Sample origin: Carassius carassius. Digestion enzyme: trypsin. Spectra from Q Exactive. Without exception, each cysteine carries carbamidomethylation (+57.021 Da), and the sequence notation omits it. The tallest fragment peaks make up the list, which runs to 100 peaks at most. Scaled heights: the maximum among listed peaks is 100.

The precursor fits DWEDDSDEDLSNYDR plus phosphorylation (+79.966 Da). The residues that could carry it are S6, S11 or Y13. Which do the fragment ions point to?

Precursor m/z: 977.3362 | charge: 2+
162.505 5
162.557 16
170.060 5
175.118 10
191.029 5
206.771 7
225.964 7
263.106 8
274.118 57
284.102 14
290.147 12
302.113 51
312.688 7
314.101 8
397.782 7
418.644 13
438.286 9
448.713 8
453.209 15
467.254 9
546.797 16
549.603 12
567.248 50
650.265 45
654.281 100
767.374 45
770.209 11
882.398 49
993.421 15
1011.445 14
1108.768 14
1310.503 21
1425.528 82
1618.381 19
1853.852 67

The fragment evidence, y5 at 654.281, y6 at 767.374 and y7 at 882.398, agrees with S6 but not with S11. The assignment to S6 agrees with y4 at 567.248, y5 at 654.281 and y7 at 882.398, while the assignment to Y13 does not. Modified at S6: DWEDDS(ph)DEDLSNYDR.

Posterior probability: 99%
Peak assignments: 175.118 -> y1; 274.118 -> a2; 284.102 -> b2-H2O; 290.147 -> y2; 302.113 -> b2; 453.209 -> y3; 567.248 -> y4; 654.281 -> y5; 767.374 -> y6; 882.398 -> y7; 993.421 -> y8-H2O; 1011.445 -> y8; 1310.503 -> y11-H3PO4; 1425.528 -> y12-H3PO4